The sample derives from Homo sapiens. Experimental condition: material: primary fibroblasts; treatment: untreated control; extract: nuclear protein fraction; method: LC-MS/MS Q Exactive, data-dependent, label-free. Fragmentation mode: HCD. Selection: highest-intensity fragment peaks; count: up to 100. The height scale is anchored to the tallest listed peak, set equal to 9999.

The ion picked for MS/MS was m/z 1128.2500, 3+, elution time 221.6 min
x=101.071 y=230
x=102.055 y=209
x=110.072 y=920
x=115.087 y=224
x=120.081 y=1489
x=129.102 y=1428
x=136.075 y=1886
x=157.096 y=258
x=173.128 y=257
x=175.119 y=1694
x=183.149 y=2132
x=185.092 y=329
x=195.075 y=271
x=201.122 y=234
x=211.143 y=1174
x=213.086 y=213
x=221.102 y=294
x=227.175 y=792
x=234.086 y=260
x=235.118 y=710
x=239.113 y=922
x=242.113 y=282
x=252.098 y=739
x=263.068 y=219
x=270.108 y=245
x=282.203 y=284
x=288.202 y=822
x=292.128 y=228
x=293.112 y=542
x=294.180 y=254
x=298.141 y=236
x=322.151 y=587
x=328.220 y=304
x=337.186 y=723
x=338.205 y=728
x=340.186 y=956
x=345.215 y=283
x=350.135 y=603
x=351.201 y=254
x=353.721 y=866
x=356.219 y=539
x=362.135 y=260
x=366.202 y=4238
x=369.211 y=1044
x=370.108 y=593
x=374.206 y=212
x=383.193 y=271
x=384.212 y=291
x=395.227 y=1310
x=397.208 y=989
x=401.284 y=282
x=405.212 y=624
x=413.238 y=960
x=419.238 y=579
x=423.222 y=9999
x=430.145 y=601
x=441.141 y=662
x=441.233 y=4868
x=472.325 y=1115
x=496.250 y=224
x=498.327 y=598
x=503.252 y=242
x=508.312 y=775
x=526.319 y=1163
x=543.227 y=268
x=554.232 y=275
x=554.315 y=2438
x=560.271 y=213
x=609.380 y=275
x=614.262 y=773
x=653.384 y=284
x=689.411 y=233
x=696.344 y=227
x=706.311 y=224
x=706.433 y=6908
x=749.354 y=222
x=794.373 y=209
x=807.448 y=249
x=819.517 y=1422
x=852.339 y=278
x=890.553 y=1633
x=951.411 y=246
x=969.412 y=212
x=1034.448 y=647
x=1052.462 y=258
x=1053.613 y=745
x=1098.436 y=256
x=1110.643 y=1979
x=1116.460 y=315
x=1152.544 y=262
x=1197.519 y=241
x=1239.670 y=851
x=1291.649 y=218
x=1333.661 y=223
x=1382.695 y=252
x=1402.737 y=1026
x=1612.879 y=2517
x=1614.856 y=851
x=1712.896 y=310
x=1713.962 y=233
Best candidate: (carb)-RTTGIVMDSGDGVTHTVPIYEGYALPHAILR
Probability: 90%
Modified residues: carbamylation on the N-terminus | Chemical formula: C149H236N42O46S | Observed mass: 3381.728 Da | Order not fixed by the main ion series: R1-V17, P18-I19
Labelled peaks:
  102.055 immonium E
  110.072 immonium H
  136.075 immonium Y
  175.119 y1
  288.202 y2
  292.128 internal GYA
  350.135 internal YEG
  353.721 y6(2+)
  374.206 internal PIY
  401.284 y3
  405.212 internal GYAL
  419.238 internal ALPH
  472.325 y4
  560.271 internal PIYEG
  609.380 y5
  689.411 y6-17
  706.433 y6
  819.517 y7
  890.553 y8
  1053.613 y9
  1110.643 y10
  1239.670 y11
  1402.737 y12
  1612.879 y14